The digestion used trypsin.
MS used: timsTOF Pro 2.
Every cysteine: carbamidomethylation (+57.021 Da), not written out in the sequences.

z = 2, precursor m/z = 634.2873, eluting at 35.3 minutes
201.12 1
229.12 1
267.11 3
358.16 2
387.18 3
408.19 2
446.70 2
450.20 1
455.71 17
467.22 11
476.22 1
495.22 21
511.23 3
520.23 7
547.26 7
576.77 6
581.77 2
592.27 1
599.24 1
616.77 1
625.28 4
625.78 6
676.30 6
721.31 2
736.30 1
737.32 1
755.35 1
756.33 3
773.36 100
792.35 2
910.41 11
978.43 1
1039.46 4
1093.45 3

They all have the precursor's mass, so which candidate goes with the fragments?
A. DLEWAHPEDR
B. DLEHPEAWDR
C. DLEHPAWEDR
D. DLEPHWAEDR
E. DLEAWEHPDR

Which one? B, DLEHPEAWDR. For the b and y ions, the match counts are 9 for A, 18 for B, 14 for C, 11 for D and 9 for E.

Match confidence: 0.99
Peak identities: 773.36: y6, 495.22: b4, 455.71: y7 2+, 910.41: y7, 467.22: a4, 520.23: y8 2+, 547.26: y4, 625.78: precursor-NH3 2+, 676.30: y5, 576.77: y9 2+, 625.28: precursor-H2O 2+, 1039.46: y8, 1093.45: b9, 511.23: y8-H2O 2+, 267.11: internal EH, 756.33: y6-NH3, 387.18: y6 2+, 446.70: y7-H2O 2+, 721.31: b6, 792.35: b7, 358.16: b3, 599.24: internal PEAWD, 476.22: y3, 755.35: y6-H2O, 201.12: a2, 592.27: b5, 978.43: b8, 229.12: b2